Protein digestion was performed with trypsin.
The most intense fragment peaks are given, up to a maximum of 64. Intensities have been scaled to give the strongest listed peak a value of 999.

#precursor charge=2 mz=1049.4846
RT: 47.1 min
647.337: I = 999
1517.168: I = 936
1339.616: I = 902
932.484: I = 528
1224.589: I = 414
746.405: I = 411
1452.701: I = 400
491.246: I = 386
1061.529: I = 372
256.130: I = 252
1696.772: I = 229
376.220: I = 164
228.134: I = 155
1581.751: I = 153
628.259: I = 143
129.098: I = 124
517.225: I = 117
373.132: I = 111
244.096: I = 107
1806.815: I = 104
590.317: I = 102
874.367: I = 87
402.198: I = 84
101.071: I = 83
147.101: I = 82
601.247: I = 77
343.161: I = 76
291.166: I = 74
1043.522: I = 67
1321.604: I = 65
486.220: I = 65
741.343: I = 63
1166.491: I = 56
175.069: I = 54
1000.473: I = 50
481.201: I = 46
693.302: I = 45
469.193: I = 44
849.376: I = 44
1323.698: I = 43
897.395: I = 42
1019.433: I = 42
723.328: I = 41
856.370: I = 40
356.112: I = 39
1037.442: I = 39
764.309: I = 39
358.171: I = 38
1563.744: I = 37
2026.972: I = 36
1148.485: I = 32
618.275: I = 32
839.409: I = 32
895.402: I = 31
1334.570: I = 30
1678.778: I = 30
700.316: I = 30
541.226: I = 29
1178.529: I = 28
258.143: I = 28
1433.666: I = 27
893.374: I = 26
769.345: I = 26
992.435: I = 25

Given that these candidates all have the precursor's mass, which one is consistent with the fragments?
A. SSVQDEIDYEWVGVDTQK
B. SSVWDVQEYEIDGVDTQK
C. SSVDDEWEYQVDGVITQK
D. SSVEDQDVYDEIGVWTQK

Best fit: A
Matched b and y ions: 17 for A, 5 for B, 2 for C and 3 for D.

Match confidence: firm, 99%
What each peak is: 101.071 (imm Q), 175.069 (b2), 228.134 (internal-VQ), 256.130 (b3-H2O), 258.143 (y2-NH3), 343.161 (internal-VQD), 373.132 (internal-QDE), 376.220 (y3), 402.198 (b4), 486.220 (internal-QDEI), 491.246 (y4), 517.225 (b5), 590.317 (y5), 628.259 (b6-H2O), 647.337 (y6), 741.343 (b7-H2O), 746.405 (y7), 856.370 (b8-H2O), 932.484 (y8), 1019.433 (b9-H2O), 1037.442 (b9), 1043.522 (y9-H2O), 1061.529 (y9), 1148.485 (b10-H2O), 1166.491 (b10), 1224.589 (y10), 1321.604 (y11-H2O), 1339.616 (y11), 1452.701 (y12), 1563.744 (y13-H2O), 1581.751 (y13), 1696.772 (y14), 1806.815 (y15-H2O)